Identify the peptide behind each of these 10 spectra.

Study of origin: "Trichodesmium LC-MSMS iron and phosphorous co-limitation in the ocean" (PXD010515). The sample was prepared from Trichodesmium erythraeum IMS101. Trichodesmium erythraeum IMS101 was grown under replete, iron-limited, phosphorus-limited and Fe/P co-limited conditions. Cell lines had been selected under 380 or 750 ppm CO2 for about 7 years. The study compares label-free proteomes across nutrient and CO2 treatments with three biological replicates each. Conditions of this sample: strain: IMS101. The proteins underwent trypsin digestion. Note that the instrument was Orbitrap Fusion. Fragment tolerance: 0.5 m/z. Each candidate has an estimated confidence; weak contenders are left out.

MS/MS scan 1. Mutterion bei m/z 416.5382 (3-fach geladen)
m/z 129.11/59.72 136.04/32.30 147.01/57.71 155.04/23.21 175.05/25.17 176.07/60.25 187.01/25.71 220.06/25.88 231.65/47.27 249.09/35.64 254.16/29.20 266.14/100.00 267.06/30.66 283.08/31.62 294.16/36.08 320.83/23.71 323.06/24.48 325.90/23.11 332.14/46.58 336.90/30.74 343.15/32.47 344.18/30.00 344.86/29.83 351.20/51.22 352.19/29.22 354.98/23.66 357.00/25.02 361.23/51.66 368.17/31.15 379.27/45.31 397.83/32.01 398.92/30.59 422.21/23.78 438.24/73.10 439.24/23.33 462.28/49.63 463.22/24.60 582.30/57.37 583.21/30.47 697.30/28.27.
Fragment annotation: 147.01 y1 +K, 294.16 y2 +F, 351.20 y3 +G, 438.24 y4 +S, 582.30 y6 +GS, 697.30 y7 +D, 266.14 b2 +HQ, 379.27 b3 +I, 129.11 y1-H2O, 361.23 b3-H2O, 462.28 b4-H2O, 439.24 y4 iso1
Best hit: HQITADGSSGFK (prob. 0.99)
Modified residues: none | Explained intensity: 42% | Protein: Glutathione S-transferase-like (Tery_4511, Q10W78) | Organism: Trichodesmium erythraeum

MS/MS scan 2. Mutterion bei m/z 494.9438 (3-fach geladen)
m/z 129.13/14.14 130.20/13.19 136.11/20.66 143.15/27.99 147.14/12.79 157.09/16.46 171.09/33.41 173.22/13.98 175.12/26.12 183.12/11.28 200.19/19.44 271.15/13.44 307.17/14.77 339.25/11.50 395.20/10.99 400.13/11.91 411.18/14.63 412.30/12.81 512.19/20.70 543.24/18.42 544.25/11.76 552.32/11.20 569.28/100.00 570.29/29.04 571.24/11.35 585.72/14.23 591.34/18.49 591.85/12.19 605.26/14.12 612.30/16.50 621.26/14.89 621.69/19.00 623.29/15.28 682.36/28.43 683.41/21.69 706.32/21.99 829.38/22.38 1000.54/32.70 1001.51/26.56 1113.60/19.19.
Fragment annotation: 175.12 y1 +R, 411.18 y3 +VH, 512.19 y4 +T, 569.28 y5 +G, 682.36 y6 +L, 829.38 y7 +F, 1000.54 y9 +GN, 1113.60 y10 +I, 621.69 y11++ +Q, 171.09 b2 +VA, 157.09 y1-H2O, 552.32 y5-NH3, 612.30 y11-H2O++, 143.15 a2, 570.29 y5 iso1, 1001.51 y9 iso1
Best hit: VAAQIGNFLGTVHR (prob. 0.99)
Modified residues: none | Explained intensity: 56% | Protein: Aminoglycoside phosphotransferase domain-containing protein (Tery_0221, Q119W5) | Organism: Trichodesmium erythraeum

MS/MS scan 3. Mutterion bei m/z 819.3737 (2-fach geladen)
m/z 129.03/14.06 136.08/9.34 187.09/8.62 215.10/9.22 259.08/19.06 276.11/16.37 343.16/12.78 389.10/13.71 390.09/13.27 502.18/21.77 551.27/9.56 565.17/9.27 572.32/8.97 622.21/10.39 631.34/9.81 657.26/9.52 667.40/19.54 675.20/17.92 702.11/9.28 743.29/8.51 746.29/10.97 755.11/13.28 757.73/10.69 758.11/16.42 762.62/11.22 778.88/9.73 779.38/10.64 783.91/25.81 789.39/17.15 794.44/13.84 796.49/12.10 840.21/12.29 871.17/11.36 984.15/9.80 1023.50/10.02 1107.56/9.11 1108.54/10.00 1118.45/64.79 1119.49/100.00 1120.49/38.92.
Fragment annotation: 631.34 y5, 1118.45 y10, 276.11 b2 +QM[+15.9949], 743.29 y6-NH3, 259.08 b2-NH3, 389.10 b3-H2O, 657.26 b6-NH3, 1119.49 b10-NH3, 502.18 y4 or b4-H2O, 1120.49 b10-NH3 iso1
Best hit: QM[+15.9949]MLPGFGEEAQQR (prob. 0.90)
Modified residues: oxidation on M2 | Explained intensity: 45% | Protein: HesA (hesA, Q9KJL3) | Organism: Trichodesmium erythraeum

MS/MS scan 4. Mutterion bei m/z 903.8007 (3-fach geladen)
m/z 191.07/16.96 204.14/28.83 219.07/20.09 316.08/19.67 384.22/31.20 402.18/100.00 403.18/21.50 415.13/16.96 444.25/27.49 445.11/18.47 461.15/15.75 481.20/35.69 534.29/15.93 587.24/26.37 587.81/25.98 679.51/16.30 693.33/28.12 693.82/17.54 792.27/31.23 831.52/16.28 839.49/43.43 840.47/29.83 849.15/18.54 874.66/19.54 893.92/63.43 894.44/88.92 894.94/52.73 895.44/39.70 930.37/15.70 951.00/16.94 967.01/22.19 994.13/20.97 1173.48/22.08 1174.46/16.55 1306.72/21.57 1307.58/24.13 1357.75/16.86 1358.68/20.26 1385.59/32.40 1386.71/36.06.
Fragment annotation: 204.14 y2 +GK, 402.18 y4 +PT, 1306.72 y12, 894.44 y18++, 951.00 y19++ +L, 831.52 y24+++, 219.07 b2 +AF, 534.29 b5 +EGE, 587.81 b11++, 384.22 y4-H2O, 792.27 b7-H2O, 1385.59 b14-H2O, 693.33 b14-H2O++, 191.07 a2, 403.18 y4 iso1
Best hit: AFEGEYILPGPGGDPIRNPDVLPTGK (prob. 0.90)
Modified residues: none | Explained intensity: 43% | Protein: magnesium chelatase (Tery_3224, Q10ZI2) | Organism: Trichodesmium erythraeum

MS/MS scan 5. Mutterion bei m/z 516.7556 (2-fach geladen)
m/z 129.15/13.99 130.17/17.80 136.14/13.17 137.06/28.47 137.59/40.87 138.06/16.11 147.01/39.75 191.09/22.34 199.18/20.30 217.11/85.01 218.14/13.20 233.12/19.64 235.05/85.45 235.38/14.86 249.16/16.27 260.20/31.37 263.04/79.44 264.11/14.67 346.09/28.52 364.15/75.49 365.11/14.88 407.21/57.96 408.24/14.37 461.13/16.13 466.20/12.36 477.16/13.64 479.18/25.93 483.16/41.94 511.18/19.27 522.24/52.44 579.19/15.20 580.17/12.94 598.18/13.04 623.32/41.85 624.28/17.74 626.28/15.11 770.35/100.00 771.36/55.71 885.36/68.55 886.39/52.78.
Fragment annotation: 147.01 y1 +K, 260.20 y2 +L, 407.21 y3 +F, 522.24 y4 +D, 623.32 y5 +T, 770.35 y6 +F, 885.36 y7 +D, 263.04 b2 +FD, 511.18 b4 +FT, 626.28 b5 +D, 129.15 y1-H2O, 235.05 a2, 598.18 a5, 408.24 y3 iso1, 624.28 y5 iso1, 771.36 y6 iso1
Best hit: FDFTDFLK (prob. 0.99)
Modified residues: none | Explained intensity: 53% | Protein: Signal recognition particle protein (ffh, Q111T7) | Organism: Trichodesmium erythraeum

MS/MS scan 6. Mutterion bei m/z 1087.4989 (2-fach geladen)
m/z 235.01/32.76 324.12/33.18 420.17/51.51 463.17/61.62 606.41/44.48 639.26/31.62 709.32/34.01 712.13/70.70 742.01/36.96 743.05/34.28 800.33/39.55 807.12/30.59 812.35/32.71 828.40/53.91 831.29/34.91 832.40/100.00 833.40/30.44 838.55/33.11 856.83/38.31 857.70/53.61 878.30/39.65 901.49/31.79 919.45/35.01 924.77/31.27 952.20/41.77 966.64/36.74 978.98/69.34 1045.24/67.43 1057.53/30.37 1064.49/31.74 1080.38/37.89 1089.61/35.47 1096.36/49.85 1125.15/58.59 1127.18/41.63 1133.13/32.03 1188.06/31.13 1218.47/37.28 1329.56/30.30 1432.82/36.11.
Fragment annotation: 420.17 y3 +C[+57.0215]LK, 606.41 y4 +W, 832.40 y6 +PE, 919.45 y7 +S, 1089.61 y9 +GI, 1218.47 y10 +E, 807.12 y13++ +EHQ, 463.17 b4, 828.40 b7 +VEH, 235.01 a2, 800.33 a7, 833.40 y6 iso1
Best hit: DFEAVEHQEGISPEWC[+57.0215]LK (prob. 0.99)
Modified residues: carbamidomethylation on C16 | Explained intensity: 33% | Protein: Glucose-methanol-choline oxidoreductase (Tery_0275, Q119R7) | Organism: Trichodesmium erythraeum

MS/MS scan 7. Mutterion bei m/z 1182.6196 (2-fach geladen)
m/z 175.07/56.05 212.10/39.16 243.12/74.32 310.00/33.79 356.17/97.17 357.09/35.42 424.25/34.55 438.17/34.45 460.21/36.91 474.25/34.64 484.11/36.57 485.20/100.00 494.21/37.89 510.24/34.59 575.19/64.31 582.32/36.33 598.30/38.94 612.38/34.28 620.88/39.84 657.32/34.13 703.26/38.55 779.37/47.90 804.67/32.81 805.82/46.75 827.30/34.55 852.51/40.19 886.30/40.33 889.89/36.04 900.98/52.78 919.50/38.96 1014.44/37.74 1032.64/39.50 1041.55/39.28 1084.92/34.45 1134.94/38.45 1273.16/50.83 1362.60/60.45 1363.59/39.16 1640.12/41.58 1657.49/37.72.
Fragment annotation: 175.07 y1 +R, 474.25 y4 +LAD, 575.19 y5 +T, 1032.64 y9, 1362.60 y12 +TTQ, 827.30 y14++ +YQ, 243.12 b2 +LE, 356.17 b3 +I, 598.30 b5 +IE, 1363.59 y12 iso1
Best hit: LEIIELYQTTQENTITLADR (prob. 0.90)
Modified residues: none | Explained intensity: 31% | Protein: Transposase (Tery_3743, Q10Y78) | Organism: Trichodesmium erythraeum

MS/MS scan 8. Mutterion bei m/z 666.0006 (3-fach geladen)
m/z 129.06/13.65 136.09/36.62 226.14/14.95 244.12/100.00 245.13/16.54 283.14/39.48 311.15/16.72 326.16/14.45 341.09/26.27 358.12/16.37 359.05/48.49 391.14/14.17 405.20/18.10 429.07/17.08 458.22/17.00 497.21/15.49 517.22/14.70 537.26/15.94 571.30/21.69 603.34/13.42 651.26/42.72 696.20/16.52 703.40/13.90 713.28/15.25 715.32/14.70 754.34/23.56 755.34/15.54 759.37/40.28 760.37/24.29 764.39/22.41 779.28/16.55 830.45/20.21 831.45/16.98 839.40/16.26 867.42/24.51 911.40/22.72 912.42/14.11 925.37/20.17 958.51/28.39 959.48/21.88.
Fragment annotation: 244.12 y2 +PK, 359.05 y3 +D, 458.22 y4 +V, 571.30 y5 +L, 759.37 y7 +GM, 830.45 y8 +A, 958.51 y10 +GA, 715.32 y14++, 311.15 b2 +YF, 497.21 b4 +GE, 925.37 b8, 713.28 b14++, 129.06 y1-H2O, 226.14 y2-H2O, 651.26 b6-H2O, 779.28 b7-H2O, 283.14 a2, 136.09 immonium Y, 760.37 y7 iso1, 959.48 y10 iso1
Best hit: YFGEATQQLGAAGMLVDPK (prob. 0.99)
Modified residues: none | Explained intensity: 62% | Protein: Glucose-6-phosphate 1-dehydrogenase (zwf, Q118F3) | Organism: Trichodesmium erythraeum

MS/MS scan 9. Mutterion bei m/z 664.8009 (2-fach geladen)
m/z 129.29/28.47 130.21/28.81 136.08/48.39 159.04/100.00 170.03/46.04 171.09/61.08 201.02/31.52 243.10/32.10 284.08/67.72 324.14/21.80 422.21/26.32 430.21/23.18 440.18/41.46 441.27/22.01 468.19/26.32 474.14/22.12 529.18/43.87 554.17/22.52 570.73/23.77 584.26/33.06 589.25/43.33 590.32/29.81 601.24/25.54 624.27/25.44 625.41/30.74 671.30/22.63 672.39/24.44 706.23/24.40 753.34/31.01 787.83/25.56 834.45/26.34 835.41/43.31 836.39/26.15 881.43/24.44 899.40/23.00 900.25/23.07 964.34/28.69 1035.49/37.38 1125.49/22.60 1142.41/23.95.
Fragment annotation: 589.25 y5, 899.40 y7 +YM[+15.9949], 1142.41 y9 +NE, 430.21 b3 +WNE, 130.21 y1-NH3, 881.43 y7-H2O, 1125.49 y9-NH3, 284.08 b2-NH3, 835.41 b6-H2O, 136.08 immonium Y
Best hit: WNEYM[+15.9949]LNQSK (prob. 0.90)
Modified residues: oxidation on M5 | Explained intensity: 27% | Protein: Methyltransferase type 11 (Tery_4388, Q10WJ7) | Organism: Trichodesmium erythraeum

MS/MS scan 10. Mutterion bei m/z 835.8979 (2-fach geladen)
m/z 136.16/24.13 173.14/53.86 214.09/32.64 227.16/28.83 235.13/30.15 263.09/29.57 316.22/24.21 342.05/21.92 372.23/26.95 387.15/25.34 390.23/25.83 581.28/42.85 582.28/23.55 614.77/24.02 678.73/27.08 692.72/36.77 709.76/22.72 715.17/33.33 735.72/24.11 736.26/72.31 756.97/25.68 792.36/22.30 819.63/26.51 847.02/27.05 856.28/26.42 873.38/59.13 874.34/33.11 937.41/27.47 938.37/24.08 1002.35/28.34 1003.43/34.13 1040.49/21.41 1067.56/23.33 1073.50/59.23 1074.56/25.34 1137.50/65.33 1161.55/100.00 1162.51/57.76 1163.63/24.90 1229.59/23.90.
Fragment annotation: 387.15 y3 +IVR, 1161.55 y10, 581.28 y10++, 263.09 b2 +VY, 736.26 b6, 235.13 a2, 136.16 immonium Y, 1162.51 y10 iso1
Best hit: VYSC[+57.0215]PEC[+57.0215]TSSLIVR (prob. 0.90)
Modified residues: carbamidomethylation on C4 and carbamidomethylation on C7 | Explained intensity: 28% | Protein: Uncharacterized protein (Tery_1048, Q117A4) | Organism: Trichodesmium erythraeum